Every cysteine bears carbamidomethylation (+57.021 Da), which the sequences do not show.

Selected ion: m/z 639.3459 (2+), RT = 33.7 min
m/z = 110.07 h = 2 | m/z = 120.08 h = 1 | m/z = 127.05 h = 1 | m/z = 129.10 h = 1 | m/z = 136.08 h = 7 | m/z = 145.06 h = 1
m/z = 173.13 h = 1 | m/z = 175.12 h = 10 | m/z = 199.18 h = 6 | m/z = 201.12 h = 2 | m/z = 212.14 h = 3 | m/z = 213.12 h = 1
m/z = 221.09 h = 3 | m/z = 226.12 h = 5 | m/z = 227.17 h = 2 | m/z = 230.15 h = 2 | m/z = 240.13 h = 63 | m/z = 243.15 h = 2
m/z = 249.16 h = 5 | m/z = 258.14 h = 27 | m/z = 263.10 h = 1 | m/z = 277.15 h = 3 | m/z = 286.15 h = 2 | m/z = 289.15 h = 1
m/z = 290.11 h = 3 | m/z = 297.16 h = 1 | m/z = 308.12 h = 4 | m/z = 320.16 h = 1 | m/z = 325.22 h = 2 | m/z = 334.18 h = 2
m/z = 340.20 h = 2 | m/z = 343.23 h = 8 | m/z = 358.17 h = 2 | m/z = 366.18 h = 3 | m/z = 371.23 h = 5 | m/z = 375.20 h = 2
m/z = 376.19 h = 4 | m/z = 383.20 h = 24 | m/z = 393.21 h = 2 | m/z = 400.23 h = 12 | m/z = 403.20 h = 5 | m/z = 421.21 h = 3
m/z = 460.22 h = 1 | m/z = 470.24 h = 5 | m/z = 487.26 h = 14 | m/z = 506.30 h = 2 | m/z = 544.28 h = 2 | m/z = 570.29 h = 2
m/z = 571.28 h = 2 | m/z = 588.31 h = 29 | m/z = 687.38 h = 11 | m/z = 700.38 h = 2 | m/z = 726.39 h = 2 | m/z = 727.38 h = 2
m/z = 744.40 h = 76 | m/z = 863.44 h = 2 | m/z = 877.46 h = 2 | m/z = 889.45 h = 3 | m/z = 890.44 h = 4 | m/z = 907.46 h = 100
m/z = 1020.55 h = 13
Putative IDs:
1) GSLIYGVTSPQR [0.99]
PTMs: none | Molecular formula: C56H92N16O18 | Error: -0.2 ppm | Share of listed intensity explained: 89% | Neutral mass: 1276.677 Da
Ions assigned: 127.05 b2-H2O, 136.08 imm. Y, 145.06 b2, 173.13 SL-CO internal, 175.12 y1, 199.18 LI-CO internal, 201.12 SL internal, 221.09 YG internal, 226.12 PQ internal, 227.17 LI internal, 230.15 a3, 240.13 b3-H2O, 249.16 IY-CO internal, 258.14 b3, 277.15 IY internal, 286.15 y2-NH3, 320.16 YGV internal, 334.18 IYG internal, 343.23 a4, 371.23 b4, 383.20 y3-NH3, 400.23 y3, 421.21 YGVT internal, 470.24 y4-NH3, 487.26 y4, 571.28 y5-NH3, 588.31 y5, 687.38 y6, 726.39 y7-H2O, 727.38 y7-NH3, 744.40 y7, 889.45 y8-H2O, 890.44 y8-NH3, 907.46 y8, 1020.55 y9

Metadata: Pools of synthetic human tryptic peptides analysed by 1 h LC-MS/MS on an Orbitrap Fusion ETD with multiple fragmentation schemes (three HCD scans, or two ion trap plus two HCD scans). Sample details: run type: standard. Peptide fragmentation: HCD. No biological sample was used; the peptides were synthesised.